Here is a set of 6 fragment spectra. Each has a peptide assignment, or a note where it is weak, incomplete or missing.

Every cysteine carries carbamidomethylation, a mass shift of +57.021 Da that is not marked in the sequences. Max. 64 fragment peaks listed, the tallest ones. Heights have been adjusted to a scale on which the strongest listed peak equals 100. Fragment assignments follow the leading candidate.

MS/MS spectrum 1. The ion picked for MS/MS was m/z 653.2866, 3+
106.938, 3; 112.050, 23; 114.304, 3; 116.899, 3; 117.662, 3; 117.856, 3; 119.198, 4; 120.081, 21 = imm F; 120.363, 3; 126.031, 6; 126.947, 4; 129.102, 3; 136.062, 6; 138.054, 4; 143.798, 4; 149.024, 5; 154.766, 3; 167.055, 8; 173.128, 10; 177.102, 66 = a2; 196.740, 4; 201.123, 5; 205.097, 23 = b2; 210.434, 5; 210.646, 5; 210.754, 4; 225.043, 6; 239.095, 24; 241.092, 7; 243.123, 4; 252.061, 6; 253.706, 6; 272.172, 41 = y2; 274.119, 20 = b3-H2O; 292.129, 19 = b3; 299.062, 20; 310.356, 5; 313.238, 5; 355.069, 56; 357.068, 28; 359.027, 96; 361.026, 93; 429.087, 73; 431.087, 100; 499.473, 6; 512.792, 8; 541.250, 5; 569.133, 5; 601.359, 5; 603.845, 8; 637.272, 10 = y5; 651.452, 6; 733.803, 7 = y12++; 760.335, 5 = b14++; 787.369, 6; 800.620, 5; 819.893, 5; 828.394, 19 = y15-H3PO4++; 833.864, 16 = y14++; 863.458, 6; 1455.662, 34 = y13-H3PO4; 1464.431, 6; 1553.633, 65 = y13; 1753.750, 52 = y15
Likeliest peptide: GFSLSSQGHYQEPTS[Phospho]PR
ID confidence: moderate
Runners-up: GFSLSSQGHYQEPT[Phospho]SPR, very low
The peaks do not settle the modification site.
Measured neutral mass: 1956.838 Da

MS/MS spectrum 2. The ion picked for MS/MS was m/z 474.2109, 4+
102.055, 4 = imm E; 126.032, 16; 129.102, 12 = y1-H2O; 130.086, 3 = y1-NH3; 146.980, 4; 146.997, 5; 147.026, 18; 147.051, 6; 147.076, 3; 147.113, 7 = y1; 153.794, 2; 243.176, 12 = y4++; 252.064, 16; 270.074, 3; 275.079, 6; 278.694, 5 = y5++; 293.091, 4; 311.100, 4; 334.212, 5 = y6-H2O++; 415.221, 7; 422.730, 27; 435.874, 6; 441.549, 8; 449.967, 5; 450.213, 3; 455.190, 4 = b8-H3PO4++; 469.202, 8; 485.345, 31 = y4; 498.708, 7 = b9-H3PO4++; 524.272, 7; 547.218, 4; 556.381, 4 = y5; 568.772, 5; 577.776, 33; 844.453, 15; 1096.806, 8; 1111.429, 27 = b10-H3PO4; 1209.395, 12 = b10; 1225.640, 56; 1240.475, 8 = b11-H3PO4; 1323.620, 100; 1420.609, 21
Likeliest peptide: HKSEENDS[Phospho]SDEAPLKK
ID confidence: low
Runners-up: HKS[Phospho]EENDSSDEAPLKK, very low; HKSEENDSS[Phospho]DEAPLKK, very low
The peaks do not settle the modification site.
Protein match: Uncharacterized protein (A0A913XWT4)
Protein's organism: Exaiptasia diaphana
Measured neutral mass: 1892.814 Da

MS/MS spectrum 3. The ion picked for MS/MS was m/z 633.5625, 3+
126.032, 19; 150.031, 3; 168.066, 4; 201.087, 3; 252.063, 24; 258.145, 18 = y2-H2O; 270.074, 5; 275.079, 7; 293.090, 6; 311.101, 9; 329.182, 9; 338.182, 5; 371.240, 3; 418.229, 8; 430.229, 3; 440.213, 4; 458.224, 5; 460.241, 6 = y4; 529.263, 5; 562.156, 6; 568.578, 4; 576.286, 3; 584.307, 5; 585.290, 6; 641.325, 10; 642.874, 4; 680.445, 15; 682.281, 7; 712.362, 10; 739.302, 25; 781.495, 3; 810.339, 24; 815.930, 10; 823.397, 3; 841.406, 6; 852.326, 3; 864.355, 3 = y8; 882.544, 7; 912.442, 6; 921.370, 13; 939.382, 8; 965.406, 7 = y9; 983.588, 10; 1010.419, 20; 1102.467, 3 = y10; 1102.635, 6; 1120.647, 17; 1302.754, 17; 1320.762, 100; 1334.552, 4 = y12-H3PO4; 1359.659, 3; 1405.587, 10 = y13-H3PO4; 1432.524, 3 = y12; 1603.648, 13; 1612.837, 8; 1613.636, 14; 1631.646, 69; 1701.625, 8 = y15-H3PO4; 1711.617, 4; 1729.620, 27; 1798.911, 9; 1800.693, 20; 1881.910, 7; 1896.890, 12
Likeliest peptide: VS[Phospho]EAS[Phospho]YHTSDSDSPEK
ID confidence: high
Backbone bonds with an ion: 5 of 15
Protein match: START domain-containing protein (A0A913YAM3)
Protein's organism: Exaiptasia diaphana
Measured neutral mass: 1897.666 Da
Residues whose order the peaks leave open: V1-A4, S5-Y6, S9-D12, S13-K16

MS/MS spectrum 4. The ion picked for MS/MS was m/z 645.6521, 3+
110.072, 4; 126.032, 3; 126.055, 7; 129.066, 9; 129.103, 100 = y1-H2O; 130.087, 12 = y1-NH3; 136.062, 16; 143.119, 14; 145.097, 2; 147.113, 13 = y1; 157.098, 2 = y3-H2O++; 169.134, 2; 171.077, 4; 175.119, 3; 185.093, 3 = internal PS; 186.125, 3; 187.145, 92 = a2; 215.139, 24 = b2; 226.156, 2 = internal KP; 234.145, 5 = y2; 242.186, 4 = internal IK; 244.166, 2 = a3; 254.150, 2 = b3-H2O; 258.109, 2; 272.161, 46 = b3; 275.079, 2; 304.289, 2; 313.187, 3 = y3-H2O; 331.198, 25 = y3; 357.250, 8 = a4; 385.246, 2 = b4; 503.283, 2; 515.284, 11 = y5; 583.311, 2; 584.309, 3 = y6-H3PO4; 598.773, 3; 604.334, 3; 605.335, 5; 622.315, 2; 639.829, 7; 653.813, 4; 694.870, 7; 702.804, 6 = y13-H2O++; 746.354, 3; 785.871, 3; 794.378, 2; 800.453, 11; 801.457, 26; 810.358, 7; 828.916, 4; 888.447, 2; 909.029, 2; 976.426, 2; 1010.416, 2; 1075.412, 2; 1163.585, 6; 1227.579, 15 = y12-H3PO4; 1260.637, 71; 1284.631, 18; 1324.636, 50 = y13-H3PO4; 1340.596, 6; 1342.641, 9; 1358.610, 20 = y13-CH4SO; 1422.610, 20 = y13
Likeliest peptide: TLGIKPPGEM[Oxidation]GRS[Phospho]PSPSK
ID confidence: high
Runners-up: TLGIKPPGEM[Oxidation]GRSPS[Phospho]PSK, very low
The peaks do not settle the modification site.
Backbone bonds with an ion: 8 of 17
Protein match: Rootletin-like coiled-coil domain-containing protein (A0A913X998)
Protein's organism: Exaiptasia diaphana
Measured neutral mass: 1933.934 Da
Residues whose order the peaks leave open: T1-L2, P6-S13, P14-S15

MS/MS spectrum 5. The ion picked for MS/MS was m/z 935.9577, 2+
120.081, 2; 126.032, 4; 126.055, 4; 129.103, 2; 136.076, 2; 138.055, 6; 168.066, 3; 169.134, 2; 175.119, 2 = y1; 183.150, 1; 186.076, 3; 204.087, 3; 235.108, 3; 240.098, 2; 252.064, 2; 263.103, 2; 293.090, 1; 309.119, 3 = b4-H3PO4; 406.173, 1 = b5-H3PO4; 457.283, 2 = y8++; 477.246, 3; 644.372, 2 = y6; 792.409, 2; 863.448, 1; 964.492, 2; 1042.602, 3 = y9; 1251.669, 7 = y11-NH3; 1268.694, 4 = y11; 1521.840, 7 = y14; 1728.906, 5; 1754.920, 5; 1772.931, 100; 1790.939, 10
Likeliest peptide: [Gln->pyro-Glu]-QAS[Phospho]GPVPEERLPTTIGR
ID confidence: very high
Backbone bonds with an ion: 6 of 16
Measured neutral mass: 1869.901 Da
Residues whose order the peaks leave open: Q1-S3, G4-V6, P7-E8, R10-L11, P12-G16

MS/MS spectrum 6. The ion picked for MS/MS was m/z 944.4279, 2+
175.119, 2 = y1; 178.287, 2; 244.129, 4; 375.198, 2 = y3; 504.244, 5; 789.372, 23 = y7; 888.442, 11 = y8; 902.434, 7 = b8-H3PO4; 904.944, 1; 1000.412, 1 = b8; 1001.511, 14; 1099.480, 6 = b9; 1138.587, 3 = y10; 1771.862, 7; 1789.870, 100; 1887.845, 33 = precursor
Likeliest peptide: [Gln->pyro-Glu]-QIS[Phospho]QTEHIVPTTDAER
ID confidence: low
Runners-up: [Gln->pyro-Glu]-QISQT[Phospho]EHIVPTTDAER, very low
The peaks do not settle the modification site.
Measured neutral mass: 1886.841 Da

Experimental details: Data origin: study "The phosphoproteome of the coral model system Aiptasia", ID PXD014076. Biological source: Exaiptasia diaphana. The proteins had been digested by trypsin. Processing: isotope clusters collapsed and converted to charge 1; other peaks left as measured.